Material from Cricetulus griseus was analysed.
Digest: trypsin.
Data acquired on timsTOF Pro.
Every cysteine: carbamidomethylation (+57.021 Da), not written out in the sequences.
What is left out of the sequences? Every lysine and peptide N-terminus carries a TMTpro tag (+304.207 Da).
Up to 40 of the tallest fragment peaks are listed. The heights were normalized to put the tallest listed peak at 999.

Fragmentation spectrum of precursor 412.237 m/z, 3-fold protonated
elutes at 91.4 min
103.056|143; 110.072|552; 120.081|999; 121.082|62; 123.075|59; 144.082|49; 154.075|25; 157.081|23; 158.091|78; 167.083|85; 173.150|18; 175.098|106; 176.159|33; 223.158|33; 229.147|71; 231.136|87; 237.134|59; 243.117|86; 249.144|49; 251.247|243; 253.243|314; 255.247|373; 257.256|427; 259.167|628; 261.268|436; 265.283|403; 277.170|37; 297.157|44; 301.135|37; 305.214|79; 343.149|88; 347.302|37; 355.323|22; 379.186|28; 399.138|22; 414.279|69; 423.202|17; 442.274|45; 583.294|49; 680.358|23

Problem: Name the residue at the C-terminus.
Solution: R, arginine.

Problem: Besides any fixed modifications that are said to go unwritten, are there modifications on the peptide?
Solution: No, none to report.

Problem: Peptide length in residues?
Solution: Number of residues: 7.

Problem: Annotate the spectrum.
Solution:
* 110.072 = Imm-H
* 120.081 = Imm-F
* 158.091 = y1-NH3
* 305.214 = cleaved tag
* 414.279 = a1
* 442.274 = b1
* 583.294 = y4
* 680.358 = y5

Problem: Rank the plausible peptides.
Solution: HLPNFFR
Estimated confidence: probable, 90%

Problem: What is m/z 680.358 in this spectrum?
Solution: m/z 680.358 represents y5, namely the last 5 residues (PNFFR), charge 1+.

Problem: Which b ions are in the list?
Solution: b1.